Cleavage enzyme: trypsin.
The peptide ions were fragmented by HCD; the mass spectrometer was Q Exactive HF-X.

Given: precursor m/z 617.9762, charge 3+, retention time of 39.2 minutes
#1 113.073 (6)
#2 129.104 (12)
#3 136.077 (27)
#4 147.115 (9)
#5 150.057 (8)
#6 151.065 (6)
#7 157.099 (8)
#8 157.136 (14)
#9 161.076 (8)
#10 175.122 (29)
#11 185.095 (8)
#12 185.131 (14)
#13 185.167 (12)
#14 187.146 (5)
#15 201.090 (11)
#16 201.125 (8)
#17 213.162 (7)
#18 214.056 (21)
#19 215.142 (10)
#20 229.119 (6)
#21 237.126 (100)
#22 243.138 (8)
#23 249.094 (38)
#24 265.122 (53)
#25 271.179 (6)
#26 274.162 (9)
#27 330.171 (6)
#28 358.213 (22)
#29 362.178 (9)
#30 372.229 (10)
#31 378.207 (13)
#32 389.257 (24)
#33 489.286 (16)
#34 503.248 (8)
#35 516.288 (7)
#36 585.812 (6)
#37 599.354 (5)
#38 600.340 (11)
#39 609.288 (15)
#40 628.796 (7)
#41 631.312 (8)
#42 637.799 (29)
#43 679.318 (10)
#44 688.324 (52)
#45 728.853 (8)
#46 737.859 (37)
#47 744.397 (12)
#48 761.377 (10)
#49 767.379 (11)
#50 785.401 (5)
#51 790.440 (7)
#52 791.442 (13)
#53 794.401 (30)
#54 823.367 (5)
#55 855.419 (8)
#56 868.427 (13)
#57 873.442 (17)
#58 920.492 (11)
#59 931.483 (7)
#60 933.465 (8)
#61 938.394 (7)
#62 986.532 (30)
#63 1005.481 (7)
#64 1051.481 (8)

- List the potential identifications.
  - TYIVTGPDHTYDSNIR (99%)

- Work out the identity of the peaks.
  237.126 a2, 265.122 b2, 688.324 y12++, 737.859 y13++, 794.401 y14++, 637.799 y11++, 175.122 y1, 136.077 Imm-Y, 489.286 y4, 609.288 y10++, 868.427 y7, 378.207 b3, 185.167 int IV-CO, 767.379 y6, 679.318 y12-H2O++, 503.248 y8++, 201.125 int VT, 728.853 y13-H2O++, 628.796 y11-H2O++, 213.162 int IV, 1005.481 y8, 271.179 y2-NH3, 785.401 y14-H2O++
Probably co-isolated: TM[Oxidation]IELDGTPNK/2 at m/z 617.81, with 147.115 y1, 249.094 b2, 358.213 y3, 362.178 b3, 516.288 y5, 631.312 y6, 744.397 y7, 873.442 y8, 986.532 y9